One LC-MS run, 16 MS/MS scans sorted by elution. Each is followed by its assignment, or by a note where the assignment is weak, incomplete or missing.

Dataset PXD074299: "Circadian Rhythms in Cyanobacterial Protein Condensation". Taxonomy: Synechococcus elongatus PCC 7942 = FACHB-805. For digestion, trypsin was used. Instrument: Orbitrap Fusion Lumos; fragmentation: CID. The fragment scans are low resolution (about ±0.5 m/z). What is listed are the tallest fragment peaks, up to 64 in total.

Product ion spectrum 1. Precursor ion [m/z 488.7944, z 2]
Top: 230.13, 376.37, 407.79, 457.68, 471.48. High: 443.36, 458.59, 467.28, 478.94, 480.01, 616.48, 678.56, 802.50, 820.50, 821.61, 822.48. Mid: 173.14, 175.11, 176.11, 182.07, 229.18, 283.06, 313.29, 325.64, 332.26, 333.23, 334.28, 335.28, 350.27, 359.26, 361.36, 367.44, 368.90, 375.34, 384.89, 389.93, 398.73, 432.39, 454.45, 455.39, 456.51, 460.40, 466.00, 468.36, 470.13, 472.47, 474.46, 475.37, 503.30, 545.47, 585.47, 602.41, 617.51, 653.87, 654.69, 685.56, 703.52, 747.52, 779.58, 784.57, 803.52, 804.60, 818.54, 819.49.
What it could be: {"(tmt)-MLAASVR": "90%"}
Stretches of unproven order: M1-L2, A4-S5
Annotation: 175.11 [y1]; 361.36 [y3 or b1]; 432.39 [y4]; 474.46 [b2]; 480.01 [precursor-H2O^2+]; 503.30 [y5]; 545.47 [b3]; 616.48 [y6 or b4]; 685.56 [b5-H2O]; 703.52 [b5]; 784.57 [b6-H2O]; 802.50 [b6]; 803.52 [b6 M+1]

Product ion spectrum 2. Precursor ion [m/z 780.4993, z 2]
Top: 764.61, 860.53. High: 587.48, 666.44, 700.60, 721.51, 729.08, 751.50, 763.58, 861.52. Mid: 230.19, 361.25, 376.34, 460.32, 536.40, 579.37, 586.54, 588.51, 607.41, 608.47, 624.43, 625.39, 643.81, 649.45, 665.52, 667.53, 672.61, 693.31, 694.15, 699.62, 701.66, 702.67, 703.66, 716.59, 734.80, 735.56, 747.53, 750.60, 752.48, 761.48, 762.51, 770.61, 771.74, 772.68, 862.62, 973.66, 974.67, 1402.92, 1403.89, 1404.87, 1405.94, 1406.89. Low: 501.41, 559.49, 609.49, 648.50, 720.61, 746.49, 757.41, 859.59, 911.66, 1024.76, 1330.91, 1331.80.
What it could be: {"(tmt)-K(tmt)IPNLC(cam)K(tmt)": "99%"}
Stretches of unproven order: none
Annotation: 376.34 [y1]; 536.40 [y2]; 559.49 [a1]; 587.48 [b1]; 588.51 [b1 M+1]; 649.45 [y3]; 672.61 [a2]; 700.60 [b2]; 701.66 [b2 M+1]; 746.49 [y4-NH3]; 763.58 [y4]; 771.74 [precursor-H2O^2+]; 860.53 [y5]; 861.52 [y5 M+1]; 911.66 [b4]; 973.66 [y6]; 974.67 [y6 M+1]; 1024.76 [b5]

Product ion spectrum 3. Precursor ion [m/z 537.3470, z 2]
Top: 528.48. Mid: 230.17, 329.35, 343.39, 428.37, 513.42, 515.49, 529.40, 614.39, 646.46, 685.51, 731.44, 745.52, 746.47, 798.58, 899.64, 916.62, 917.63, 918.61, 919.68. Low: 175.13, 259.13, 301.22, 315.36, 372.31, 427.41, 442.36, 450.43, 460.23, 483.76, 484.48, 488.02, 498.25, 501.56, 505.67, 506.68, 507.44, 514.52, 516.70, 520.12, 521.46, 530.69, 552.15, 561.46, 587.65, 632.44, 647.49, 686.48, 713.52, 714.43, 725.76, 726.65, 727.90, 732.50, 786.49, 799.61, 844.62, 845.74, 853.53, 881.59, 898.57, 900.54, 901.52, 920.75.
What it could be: {"(tmt)-VVSVALTR": "99%"}
Stretches of unproven order: none
Annotation: 175.13 [y1]; 259.13 [y2-NH3]; 301.22 [a1]; 329.35 [b1]; 428.37 [b2]; 442.36 [y4-H2O]; 515.49 [b3]; 528.48 [precursor-H2O^2+]; 614.39 [b4]; 646.46 [y6]; 647.49 [y6 M+1]; 685.51 [b5]; 686.48 [b5 M+1]; 745.52 [y7]; 746.47 [y7 M+1]; 798.58 [b6]; 799.61 [b6 M+1]; 899.64 [b7]; 900.54 [b7 M+1]

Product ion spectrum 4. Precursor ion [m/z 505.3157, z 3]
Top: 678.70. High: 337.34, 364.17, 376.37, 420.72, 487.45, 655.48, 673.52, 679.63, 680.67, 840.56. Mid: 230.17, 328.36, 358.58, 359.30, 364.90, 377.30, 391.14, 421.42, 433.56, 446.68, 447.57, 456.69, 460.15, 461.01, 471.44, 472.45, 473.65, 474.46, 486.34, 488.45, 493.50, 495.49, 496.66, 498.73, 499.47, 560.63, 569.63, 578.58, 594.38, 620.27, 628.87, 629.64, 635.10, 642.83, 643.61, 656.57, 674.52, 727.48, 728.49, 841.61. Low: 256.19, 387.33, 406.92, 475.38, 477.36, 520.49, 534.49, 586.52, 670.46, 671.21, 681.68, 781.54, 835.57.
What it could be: {"(tmt)-EK(tmt)GFFAK(tmt)": "90%"}
Stretches of unproven order: K2-F4
Annotation: 376.37 [y1]; 377.30 [y1 M+1]; 461.01 [b4^2+]; 534.49 [b5^2+]; 578.58 [y6^2+]; 594.38 [y3]

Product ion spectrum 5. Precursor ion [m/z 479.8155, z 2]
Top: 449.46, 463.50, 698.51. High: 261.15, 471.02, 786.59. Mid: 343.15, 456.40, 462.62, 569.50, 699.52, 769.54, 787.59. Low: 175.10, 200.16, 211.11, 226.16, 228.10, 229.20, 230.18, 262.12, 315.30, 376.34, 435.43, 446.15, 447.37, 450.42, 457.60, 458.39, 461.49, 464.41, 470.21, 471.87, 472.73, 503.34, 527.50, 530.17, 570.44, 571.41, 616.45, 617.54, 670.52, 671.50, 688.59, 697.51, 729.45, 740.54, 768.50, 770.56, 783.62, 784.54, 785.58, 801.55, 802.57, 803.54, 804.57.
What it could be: {"(tmt)-IIAGLSR": "40%", "(tmt)-LLAGLSR": "40%", "(tmt)-LLASVAR": "10%"}
Annotation (first sequence): 343.15 [b1]; 456.40 [b2]; 471.02 [precursor-H2O^2+]; 616.45 [y6]; 617.54 [y6 M+1]; 697.51 [b5]; 784.54 [b6]

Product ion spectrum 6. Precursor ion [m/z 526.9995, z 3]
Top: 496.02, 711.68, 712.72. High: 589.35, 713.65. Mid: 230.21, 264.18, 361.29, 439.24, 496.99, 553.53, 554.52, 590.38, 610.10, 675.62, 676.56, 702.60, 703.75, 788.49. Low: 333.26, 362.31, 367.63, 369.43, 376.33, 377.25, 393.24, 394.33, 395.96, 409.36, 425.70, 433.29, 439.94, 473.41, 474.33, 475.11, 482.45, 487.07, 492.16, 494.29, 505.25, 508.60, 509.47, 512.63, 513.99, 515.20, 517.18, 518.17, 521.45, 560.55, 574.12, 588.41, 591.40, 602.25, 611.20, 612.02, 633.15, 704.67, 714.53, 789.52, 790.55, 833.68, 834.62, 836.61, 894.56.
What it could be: {"(tmt)-MLDLSGK(tmt)K(tmt)": "99%"}
Stretches of unproven order: S5-K7
Annotation: 361.29 [b1]; 362.31 [b1 M+1]; 376.33 [y1]; 377.25 [y1 M+1]; 496.02 [y5^2+]; 553.53 [y6^2+]; 589.35 [b3]; 590.38 [b3 M+1]; 610.10 [y7^2+]; 702.60 [b4]

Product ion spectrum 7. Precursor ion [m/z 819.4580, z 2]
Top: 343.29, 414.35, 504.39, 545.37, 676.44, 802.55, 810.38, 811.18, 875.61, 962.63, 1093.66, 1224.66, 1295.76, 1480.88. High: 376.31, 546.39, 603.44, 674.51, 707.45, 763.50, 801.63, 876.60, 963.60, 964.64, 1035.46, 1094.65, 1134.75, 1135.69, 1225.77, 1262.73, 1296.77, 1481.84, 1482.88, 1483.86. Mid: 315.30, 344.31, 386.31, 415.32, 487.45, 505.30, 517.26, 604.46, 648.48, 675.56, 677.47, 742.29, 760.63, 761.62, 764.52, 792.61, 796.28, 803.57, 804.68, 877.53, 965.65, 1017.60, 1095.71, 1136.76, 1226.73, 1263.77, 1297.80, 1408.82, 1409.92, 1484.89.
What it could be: {"(tmt)-LAMMSGGSAVQK(tmt)": "99%"}
Stretches of unproven order: none
Annotation: 315.30 [a1]; 343.29 [b1]; 376.31 [y1]; 386.31 [a2]; 414.35 [b2]; 415.32 [b2 M+1]; 487.45 [y2-NH3]; 504.39 [y2]; 505.30 [y2 M+1]; 517.26 [a3]; 545.37 [b3]; 546.39 [b3 M+1]; 603.44 [y3]; 604.46 [y3 M+1]; 648.48 [a4 or y11^2+]; 674.51 [y4]; 675.56 [y4 M+1]; 676.44 [b4]; 677.47 [b4 M+1]; 761.62 [y5]; 763.50 [b5]; 764.52 [b5 M+1]; 810.38 [precursor-H2O^2+]; 875.61 [y7]; 876.60 [y7 M+1]; 877.53 [b7]; 962.63 [y8]; 963.60 [y8 M+1]; 1017.60 [b9-H2O]; 1035.46 [b9]; 1093.66 [y9]; 1094.65 [y9 M+1]; 1134.75 [b10]; 1135.69 [b10 M+1]; 1224.66 [y10]; 1225.77 [y10 M+1]; 1262.73 [b11]; 1263.77 [b11 M+1]; 1295.76 [y11]; 1296.77 [y11 M+1]

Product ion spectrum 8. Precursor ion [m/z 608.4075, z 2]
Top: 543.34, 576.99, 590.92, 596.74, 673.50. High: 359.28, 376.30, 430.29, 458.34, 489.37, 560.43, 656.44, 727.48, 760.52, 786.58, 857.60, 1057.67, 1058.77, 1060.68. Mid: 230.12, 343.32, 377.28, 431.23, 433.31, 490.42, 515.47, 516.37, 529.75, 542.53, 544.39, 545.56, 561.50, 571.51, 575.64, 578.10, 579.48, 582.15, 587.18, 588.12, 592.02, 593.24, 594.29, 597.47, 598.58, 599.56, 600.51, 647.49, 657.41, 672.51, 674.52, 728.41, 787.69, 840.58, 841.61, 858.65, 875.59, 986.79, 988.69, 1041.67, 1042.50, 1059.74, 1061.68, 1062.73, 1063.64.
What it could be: {"(tmt)-EAILALK(tmt)": "99%"}
Stretches of unproven order: none
Annotation: 359.28 [b1]; 376.30 [y1]; 377.28 [y1 M+1]; 430.29 [b2]; 431.23 [b2 M+1]; 489.37 [y2]; 490.42 [y2 M+1]; 543.34 [b3]; 544.39 [b3 M+1]; 560.43 [y3]; 561.50 [y3 M+1]; 599.56 [precursor-H2O^2+]; 656.44 [b4]; 657.41 [b4 M+1]; 673.50 [y4]; 674.52 [y4 M+1]; 727.48 [b5]; 728.41 [b5 M+1]; 786.58 [y5]; 787.69 [y5 M+1]; 840.58 [b6]; 841.61 [b6 M+1]; 857.60 [y6]; 858.65 [y6 M+1]

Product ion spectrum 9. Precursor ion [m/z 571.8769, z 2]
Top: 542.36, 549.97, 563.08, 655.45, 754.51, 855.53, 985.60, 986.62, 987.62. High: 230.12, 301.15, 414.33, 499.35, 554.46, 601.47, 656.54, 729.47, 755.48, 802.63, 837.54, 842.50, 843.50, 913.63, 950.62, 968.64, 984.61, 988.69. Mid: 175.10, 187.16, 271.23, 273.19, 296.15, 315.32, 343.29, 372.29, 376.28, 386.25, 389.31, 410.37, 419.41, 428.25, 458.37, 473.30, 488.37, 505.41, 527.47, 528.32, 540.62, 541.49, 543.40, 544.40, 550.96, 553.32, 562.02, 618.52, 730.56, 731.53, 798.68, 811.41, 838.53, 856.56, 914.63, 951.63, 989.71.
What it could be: {"(tmt)-ALQIVTLR": "99%"}
Stretches of unproven order: none
Annotation: 175.10 [y1]; 271.23 [y2-NH3]; 273.19 [a1]; 301.15 [b1]; 386.25 [a2]; 389.31 [y3]; 414.33 [b2]; 488.37 [y4]; 542.36 [b3]; 543.40 [b3 M+1]; 563.08 [precursor-H2O^2+]; 601.47 [y5]; 655.45 [b4]; 656.54 [b4 M+1]; 729.47 [y6]; 730.56 [y6 M+1]; 754.51 [b5]; 755.48 [b5 M+1]; 837.54 [b6-H2O]; 842.50 [y7]; 843.50 [y7 M+1]; 855.53 [b6]; 856.56 [b6 M+1]; 950.62 [b7-H2O]; 968.64 [b7]

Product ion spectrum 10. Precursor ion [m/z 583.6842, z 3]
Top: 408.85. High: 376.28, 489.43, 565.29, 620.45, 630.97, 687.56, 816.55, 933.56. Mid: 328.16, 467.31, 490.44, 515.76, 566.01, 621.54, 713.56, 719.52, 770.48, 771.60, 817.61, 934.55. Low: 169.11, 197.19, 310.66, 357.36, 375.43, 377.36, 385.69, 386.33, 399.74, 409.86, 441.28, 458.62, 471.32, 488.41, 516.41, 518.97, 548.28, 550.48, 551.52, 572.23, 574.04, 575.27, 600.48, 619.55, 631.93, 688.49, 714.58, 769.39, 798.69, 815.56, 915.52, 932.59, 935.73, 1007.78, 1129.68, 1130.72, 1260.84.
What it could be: {"(tmt)-VAAEIGYPVMIK(tmt)": "99%"}
Stretches of unproven order: V1-E4
Annotation: 376.28 [y1]; 377.36 [y1 M+1]; 385.69 [b6^2+]; 408.85 [y5^2+]; 467.31 [b7^2+]; 489.43 [y2]; 515.76 [b8^2+]; 518.97 [y7^2+]; 565.29 [b9^2+]; 600.48 [b4]; 620.45 [y3]; 621.54 [y3 M+1]; 630.97 [b10^2+]; 687.56 [b11^2+]; 713.56 [b5]; 714.58 [b5 M+1]; 719.52 [y4]; 770.48 [b6]; 771.60 [b6 M+1]; 816.55 [y5]; 817.61 [y5 M+1]; 933.56 [b7]; 934.55 [b7 M+1]; 1129.68 [b9]; 1130.72 [b9 M+1]

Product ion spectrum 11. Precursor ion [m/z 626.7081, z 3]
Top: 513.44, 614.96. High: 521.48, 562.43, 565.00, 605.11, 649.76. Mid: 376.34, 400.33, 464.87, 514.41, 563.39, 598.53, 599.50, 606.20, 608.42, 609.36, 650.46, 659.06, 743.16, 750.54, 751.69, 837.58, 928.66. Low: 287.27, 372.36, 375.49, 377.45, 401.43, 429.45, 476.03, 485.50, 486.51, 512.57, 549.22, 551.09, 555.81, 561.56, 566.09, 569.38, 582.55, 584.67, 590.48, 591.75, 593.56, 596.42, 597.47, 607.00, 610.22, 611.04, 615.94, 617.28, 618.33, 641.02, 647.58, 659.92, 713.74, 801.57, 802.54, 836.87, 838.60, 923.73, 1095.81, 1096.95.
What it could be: {"(tmt)-GITITAAAISTSWK(tmt)": "90%"}
Stretches of unproven order: G1-I2, T3-T5
Annotation: 372.36 [a2]; 376.34 [y1]; 377.45 [y1 M+1]; 400.33 [b2]; 401.43 [b2 M+1]; 429.45 [b7^2+]; 464.87 [b8^2+]; 512.57 [b9-H2O^2+]; 521.48 [b9^2+]; 562.43 [y2]; 563.39 [y2 M+1]; 565.00 [b10^2+]; 582.55 [y9^2+]; 614.96 [b11^2+]; 659.06 [b12^2+]; 743.16 [b13-H2O^2+]; 750.54 [y4]; 751.69 [y4 M+1]; 837.58 [y5]; 838.60 [y5 M+1]; 928.66 [b8]

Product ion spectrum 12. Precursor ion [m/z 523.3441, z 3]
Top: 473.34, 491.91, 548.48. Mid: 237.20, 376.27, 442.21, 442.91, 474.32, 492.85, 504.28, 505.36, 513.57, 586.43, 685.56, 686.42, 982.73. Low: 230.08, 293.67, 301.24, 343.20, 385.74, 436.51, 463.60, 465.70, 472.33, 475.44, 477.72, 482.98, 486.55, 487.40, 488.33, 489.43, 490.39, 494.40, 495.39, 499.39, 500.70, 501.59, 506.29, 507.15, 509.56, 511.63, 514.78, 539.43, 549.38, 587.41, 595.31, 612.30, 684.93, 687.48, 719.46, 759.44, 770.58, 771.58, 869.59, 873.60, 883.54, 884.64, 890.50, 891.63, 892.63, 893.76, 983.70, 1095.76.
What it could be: {"(tmt)-LAVEQIVLPK(tmt)": "99%"}
Stretches of unproven order: L1-Q5
Annotation: 237.20 [y2^2+]; 376.27 [y1]; 385.74 [b5^2+]; 442.21 [b6^2+]; 473.34 [y2]; 474.32 [y2 M+1]; 491.91 [b7^2+]; 548.48 [b8^2+]; 586.43 [y3]; 587.41 [y3 M+1]; 685.56 [y4]; 770.58 [b5]; 771.58 [b5 M+1]; 883.54 [b6]; 884.64 [b6 M+1]; 982.73 [b7]; 983.70 [b7 M+1]; 1095.76 [b8]

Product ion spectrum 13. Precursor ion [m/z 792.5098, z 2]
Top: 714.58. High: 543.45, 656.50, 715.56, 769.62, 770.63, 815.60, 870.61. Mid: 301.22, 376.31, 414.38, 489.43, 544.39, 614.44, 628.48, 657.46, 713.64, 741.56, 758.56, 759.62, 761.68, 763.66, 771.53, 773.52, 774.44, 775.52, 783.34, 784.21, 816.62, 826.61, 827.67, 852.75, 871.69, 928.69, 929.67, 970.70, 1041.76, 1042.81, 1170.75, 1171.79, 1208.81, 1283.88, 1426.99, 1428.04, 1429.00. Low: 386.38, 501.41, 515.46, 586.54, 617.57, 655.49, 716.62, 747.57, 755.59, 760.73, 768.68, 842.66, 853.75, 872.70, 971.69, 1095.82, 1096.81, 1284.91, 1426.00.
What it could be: {"(tmt)-ALELLTPQLK(tmt)": "99%"}
Stretches of unproven order: none
Annotation: 301.22 [b1]; 376.31 [y1]; 386.38 [a2]; 414.38 [b2]; 489.43 [y2]; 515.46 [a3]; 543.45 [b3]; 544.39 [b3 M+1]; 617.57 [y3]; 628.48 [a4]; 656.50 [b4]; 657.46 [b4 M+1]; 714.58 [y4]; 715.56 [y4 M+1]; 741.56 [a5]; 769.62 [b5]; 770.63 [b5 M+1]; 783.34 [precursor-H2O^2+]; 815.60 [y5]; 816.62 [y5 M+1]; 842.66 [a6]; 852.75 [b6-H2O]; 853.75 [b6-H2O M+1]; 870.61 [b6]; 871.69 [b6 M+1]; 928.69 [y6]; 929.67 [y6 M+1]; 1041.76 [y7]; 1042.81 [y7 M+1]; 1095.82 [b8]; 1096.81 [b8 M+1]; 1170.75 [y8]; 1171.79 [y8 M+1]; 1208.81 [b9]; 1283.88 [y9]; 1284.91 [y9 M+1]

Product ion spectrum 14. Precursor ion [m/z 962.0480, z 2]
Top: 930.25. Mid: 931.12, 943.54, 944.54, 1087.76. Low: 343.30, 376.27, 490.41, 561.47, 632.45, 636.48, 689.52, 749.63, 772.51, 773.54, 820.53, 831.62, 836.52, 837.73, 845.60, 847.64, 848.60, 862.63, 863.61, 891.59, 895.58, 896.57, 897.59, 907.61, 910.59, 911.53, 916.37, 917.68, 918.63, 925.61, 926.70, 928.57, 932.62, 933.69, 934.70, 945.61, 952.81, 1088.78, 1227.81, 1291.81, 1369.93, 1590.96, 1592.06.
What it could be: {"(tmt)-LFAAGM(ox)PVAALMEK(tmt)": "85%"}
Stretches of unproven order: L1-A3, A10-L11, M12-K14
Annotation: 561.47 [b3]; 632.45 [b4]; 636.48 [y3]; 689.52 [b5]; 820.53 [y5]; 836.52 [b6]; 891.59 [y6]; 933.69 [b7]; 1087.76 [y8]; 1088.78 [y8 M+1]

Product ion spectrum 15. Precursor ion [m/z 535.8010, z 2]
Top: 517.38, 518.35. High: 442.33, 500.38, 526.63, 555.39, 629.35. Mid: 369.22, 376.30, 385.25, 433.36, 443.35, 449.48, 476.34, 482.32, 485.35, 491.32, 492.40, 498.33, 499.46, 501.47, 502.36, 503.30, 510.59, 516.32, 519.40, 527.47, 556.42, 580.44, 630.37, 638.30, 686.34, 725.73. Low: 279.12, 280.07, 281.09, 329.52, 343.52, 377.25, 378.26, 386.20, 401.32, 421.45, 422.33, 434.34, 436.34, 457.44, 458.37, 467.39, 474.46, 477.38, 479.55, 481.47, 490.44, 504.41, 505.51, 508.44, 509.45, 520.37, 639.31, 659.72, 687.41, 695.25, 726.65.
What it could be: {"(ac)-MFGLFGK(tmt)": "90%"}
Stretches of unproven order: M1-L4
Annotation: 376.30 [y1]; 433.36 [y2]; 434.34 [y2 M+1]; 491.32 [b4]; 580.44 [y3]; 638.30 [b5]; 639.31 [b5 M+1]

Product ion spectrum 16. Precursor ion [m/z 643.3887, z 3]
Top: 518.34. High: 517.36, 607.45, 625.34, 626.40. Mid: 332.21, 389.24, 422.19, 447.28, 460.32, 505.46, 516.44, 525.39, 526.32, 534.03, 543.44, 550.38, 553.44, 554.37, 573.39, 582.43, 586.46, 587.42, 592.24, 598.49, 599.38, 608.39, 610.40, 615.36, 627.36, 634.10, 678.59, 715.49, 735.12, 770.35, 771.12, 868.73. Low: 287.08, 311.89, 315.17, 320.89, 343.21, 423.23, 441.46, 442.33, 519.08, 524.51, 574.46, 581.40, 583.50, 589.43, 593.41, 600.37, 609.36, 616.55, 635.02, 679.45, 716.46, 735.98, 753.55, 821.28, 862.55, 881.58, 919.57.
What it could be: {"(tmt)-LLSPLQQGFAAIATIR": "99%"}
Stretches of unproven order: L2-S3, P4-L5, T14-R16
Annotation: 343.21 [b1]; 389.24 [y3]; 442.33 [y4-H2O]; 460.32 [y4]; 524.51 [y10^2+]; 534.03 [b8^2+]; 543.44 [b3]; 573.39 [y5]; 607.45 [b9^2+]; 634.10 [b10-H2O^2+]; 678.59 [b11^2+]; 715.49 [y7]; 716.46 [y7 M+1]; 735.12 [b12^2+]; 753.55 [b5]; 770.35 [b13^2+]; 862.55 [y8]; 881.58 [b6]; 919.57 [y9]